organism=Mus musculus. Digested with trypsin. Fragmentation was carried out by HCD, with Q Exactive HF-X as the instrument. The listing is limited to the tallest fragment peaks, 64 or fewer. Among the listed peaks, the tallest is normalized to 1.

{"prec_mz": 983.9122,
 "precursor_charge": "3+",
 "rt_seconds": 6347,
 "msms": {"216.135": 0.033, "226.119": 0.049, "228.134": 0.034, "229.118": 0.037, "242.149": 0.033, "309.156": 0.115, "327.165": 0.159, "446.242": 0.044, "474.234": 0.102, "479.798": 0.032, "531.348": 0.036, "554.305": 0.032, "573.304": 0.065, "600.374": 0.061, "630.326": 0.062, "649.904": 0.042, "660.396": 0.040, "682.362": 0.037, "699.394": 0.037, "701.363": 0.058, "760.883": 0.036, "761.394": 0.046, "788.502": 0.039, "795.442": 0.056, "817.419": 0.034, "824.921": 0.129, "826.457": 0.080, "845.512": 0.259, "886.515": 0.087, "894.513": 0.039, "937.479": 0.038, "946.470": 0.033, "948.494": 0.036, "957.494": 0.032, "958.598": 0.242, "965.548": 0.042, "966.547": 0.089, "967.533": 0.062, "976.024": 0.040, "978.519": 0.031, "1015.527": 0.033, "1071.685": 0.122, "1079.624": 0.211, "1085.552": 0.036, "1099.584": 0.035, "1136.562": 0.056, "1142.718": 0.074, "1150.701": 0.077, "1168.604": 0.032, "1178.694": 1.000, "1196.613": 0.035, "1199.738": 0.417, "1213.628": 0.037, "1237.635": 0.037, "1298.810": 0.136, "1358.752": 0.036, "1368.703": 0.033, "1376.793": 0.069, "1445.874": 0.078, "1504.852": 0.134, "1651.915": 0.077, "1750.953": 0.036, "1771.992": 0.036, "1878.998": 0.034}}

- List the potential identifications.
  [Gln->pyro-Glu]-QIDFPLRILVPTQFVGAIIGKEGLTIK (prob. 0.99)

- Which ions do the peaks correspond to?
  228.134  internal VGA
229.118  internal ID
242.149  internal GAI
309.156  internal PTQ-H2O
327.165  internal PTQ
474.234  internal PTQF
479.798  y_9++
531.348  y_5
573.304  internal PTQFV
600.374  y_12++
630.326  internal PTQFVG
649.904  y_13++
660.396  y_6
788.502  y_7
826.457  b_14++
845.512  y_8
886.515  y_17++
958.598  y_9
966.547  b_8
1071.685  y_10
1079.624  b_9
1142.718  y_11
1150.701  a_10
1178.694  b_10
1199.738  y_12
1298.810  y_13
1376.793  b_12
1445.874  y_14
1504.852  b_13
1651.915  b_14

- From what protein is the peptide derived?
  Insulin-like growth factor 2 mRNA-binding protein 2 (Igf2bp2, Q5SF07), residues 184 to 210.

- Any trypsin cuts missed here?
  2, on the C-terminal side of R7 and K21.

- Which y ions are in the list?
  y5, y6, y7, y8, y9, y10, y11, y12, y13, y14 and y17.

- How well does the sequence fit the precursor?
  +1.5 ppm, based on a calculated m/z of 983.9107.